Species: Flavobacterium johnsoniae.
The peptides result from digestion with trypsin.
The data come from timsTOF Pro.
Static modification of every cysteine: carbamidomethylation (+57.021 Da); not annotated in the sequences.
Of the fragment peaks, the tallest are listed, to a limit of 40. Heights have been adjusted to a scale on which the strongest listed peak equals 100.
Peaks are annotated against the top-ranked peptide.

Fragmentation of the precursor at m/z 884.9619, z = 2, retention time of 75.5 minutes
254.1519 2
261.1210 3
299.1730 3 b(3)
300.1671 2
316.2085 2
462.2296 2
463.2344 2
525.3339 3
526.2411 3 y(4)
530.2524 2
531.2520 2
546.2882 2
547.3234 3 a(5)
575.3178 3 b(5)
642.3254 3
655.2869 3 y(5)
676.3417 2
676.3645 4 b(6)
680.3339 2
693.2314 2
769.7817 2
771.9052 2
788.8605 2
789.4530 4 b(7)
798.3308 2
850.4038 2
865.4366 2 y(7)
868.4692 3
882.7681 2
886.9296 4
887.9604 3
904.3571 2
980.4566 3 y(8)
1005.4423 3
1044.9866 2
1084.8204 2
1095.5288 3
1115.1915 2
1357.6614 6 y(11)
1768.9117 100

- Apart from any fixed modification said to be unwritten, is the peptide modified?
  Negative.

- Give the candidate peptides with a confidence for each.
  GQLLYTIDPLEYDTK 0.90

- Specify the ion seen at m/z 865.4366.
  Identity of m/z 865.4366: y(7) - the last 7 residues (PLEYDTK), charge 1+.